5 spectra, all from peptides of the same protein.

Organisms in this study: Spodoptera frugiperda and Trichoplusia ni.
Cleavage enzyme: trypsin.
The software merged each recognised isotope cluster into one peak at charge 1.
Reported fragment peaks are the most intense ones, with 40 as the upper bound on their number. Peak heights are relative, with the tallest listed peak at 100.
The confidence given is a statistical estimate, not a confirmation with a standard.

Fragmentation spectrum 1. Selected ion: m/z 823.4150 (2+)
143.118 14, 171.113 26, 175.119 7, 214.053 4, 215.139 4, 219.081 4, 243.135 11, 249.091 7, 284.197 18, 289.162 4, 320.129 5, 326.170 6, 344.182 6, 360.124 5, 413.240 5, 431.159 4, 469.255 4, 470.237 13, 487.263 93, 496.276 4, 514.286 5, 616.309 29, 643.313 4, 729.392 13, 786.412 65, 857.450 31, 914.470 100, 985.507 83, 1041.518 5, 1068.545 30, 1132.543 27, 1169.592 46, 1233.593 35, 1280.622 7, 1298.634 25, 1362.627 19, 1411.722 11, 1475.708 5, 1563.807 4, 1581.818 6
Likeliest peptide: AVLETM[Oxidation]AGAGLEPTNR
Estimated confidence: 0.99
Peak assignments: 143.12: a2 | 171.11: b2 | 175.12: y1 | 215.14: int LE-CO | 219.08: int M[Oxidation]A | 243.14: int LE | 249.09: int TM[Oxidation] | 284.20: b3 | 289.16: y2 | 320.13: int TM[Oxidation]A | 326.17: int LET-H2O | 344.18: int LET | 413.24: b4 | 469.26: y4-H2O | 470.24: y4-NH3 | 487.26: y4 | 496.28: b5-H2O | 514.29: b5 | 616.31: y5 | 643.31: b6-H2O | 729.39: y6 | 786.41: y7 | 857.45: y8 | 914.47: y9 | 985.51: y10 | 1068.55: y11-CH4SO | 1132.54: y11 | 1169.59: y12-CH4SO | 1233.59: y12 | 1298.63: y13-CH4SO | 1362.63: y13 | 1411.72: y14-CH4SO | 1475.71: y14

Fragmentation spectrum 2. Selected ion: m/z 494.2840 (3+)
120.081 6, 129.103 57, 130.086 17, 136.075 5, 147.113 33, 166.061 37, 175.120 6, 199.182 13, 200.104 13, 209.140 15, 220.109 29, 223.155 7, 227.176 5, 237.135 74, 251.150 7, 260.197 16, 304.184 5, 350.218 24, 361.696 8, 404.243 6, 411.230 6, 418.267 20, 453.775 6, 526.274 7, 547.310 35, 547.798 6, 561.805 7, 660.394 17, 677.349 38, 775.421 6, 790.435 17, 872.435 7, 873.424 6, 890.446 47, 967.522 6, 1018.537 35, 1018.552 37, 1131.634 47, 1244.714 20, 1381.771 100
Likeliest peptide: VHILKDDIESALK
Estimated confidence: 0.99
Peak assignments: 129.10: y1-H2O | 130.09: y1-NH3 | 147.11: y1 | 199.18: int IL-CO | 209.14: a2 | 223.16: int HI-CO | 227.18: int IL | 237.14: b2 | 251.15: int HI | 260.20: y2 | 350.22: b3 | 411.23: b7²⁺ | 418.27: y4 | 547.31: y5 | 660.39: y6 | 775.42: y7 | 872.44: y8-H2O | 873.42: y8-NH3 | 890.45: y8 | 1018.54: y9 | 1131.63: y10 | 1244.71: y11 | 1381.77: y12

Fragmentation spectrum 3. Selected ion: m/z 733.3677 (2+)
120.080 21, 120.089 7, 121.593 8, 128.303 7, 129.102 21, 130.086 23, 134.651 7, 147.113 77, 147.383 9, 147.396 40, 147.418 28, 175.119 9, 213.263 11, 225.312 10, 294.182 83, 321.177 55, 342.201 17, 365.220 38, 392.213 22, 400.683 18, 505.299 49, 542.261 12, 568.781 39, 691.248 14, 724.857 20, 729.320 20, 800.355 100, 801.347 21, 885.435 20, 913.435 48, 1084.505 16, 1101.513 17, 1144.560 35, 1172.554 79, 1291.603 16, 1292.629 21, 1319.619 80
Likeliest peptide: RQEAEDALSTAFK
Estimated confidence: 0.99
Peak assignments: 120.08: Imm-F | 129.10: y1-H2O | 130.09: y1-NH3 | 147.11: y1 | 294.18: y2 | 365.22: y3 | 400.68: b7²⁺ | 542.26: b10-H2O²⁺ | 724.86: precursor-NH3²⁺ | 729.32: b6 | 800.36: b7 | 913.44: b8 | 1084.51: b10-NH3 | 1101.51: b10 | 1144.56: a11 | 1172.55: b11 | 1291.60: y12-H2O | 1319.62: b12

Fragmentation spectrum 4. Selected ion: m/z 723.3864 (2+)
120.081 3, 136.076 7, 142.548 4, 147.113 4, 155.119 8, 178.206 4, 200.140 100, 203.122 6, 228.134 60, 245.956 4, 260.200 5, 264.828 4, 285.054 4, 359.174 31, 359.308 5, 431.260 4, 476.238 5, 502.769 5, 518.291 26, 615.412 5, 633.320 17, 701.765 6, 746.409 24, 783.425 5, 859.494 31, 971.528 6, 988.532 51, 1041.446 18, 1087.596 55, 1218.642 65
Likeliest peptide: NIMVELLDSGNIK
Estimated confidence: 0.99
Peak assignments: 147.11: y1 | 200.14: a2 | 228.13: b2 | 260.20: y2 | 359.17: b3 | 431.26: y4 | 518.29: y5 | 633.32: y6 | 746.41: y7 | 859.49: y8 | 988.53: y9 | 1087.60: y10 | 1218.64: y11

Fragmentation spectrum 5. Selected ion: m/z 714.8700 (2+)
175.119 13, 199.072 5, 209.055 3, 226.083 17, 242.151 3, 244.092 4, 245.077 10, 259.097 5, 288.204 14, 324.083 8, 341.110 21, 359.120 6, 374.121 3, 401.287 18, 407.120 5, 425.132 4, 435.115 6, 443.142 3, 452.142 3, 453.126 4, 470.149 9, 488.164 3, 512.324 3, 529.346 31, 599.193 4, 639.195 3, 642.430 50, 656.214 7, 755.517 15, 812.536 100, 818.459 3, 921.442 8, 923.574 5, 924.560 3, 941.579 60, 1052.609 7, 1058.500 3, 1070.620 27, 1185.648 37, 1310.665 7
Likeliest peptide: ENDEEGLLQILR
Estimated confidence: 0.99
Peak assignments: 175.12: y1 | 226.08: b2-H2O | 242.15: int LQ | 244.09: b2 | 245.08: int DE | 288.20: y2 | 341.11: b3-H2O | 359.12: b3 | 374.12: int DEE | 401.29: y3 | 470.15: b4-H2O | 488.16: b4 | 512.32: y4-NH3 | 529.35: y4 | 599.19: b5-H2O | 642.43: y5 | 656.21: b6-H2O | 755.52: y6 | 812.54: y7 | 923.57: y8-H2O | 924.56: y8-NH3 | 941.58: y8 | 1052.61: y9-H2O | 1070.62: y9 | 1185.65: y10

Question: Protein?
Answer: Leucine-rich PPR motif-containing protein, mitochondrial (LOC113497831, A0A7E5VYJ3, Trichoplusia ni).

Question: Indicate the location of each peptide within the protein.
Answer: AVLETMAGAGLEPTNR (229-244), ENDEEGLLQILR (429-440), NIMVELLDSGNIK (488-500), VHILKDDIESALK (826-838), RQEAEDALSTAFK (1265-1277).

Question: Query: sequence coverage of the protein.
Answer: Together they cover 67 out of 1308 residues (5%).